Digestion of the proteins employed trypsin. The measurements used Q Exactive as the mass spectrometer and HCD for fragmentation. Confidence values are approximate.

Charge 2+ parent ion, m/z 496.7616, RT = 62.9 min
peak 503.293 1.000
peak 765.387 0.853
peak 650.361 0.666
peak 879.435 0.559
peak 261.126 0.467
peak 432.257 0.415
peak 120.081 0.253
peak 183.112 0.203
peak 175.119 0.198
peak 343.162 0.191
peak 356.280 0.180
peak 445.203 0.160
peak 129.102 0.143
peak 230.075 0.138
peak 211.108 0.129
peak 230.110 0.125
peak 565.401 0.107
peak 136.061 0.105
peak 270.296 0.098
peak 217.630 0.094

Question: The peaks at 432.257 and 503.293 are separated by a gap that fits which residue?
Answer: Gap: 71.036 | Match: alanine (A) | Residue mass: 71.037

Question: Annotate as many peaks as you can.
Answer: y1 175.119; y4 432.257; y5 503.293; y6 650.361; y9 879.435; b4 343.162; b2-H2O 211.108; int(DGG) 230.075; immonium F 120.081

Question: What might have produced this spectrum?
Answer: LDGGFAAVSR
P(correct): 99%

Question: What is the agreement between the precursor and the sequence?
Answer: The calculated m/z equals 496.7616; accordingly, the error equals 0.0 ppm.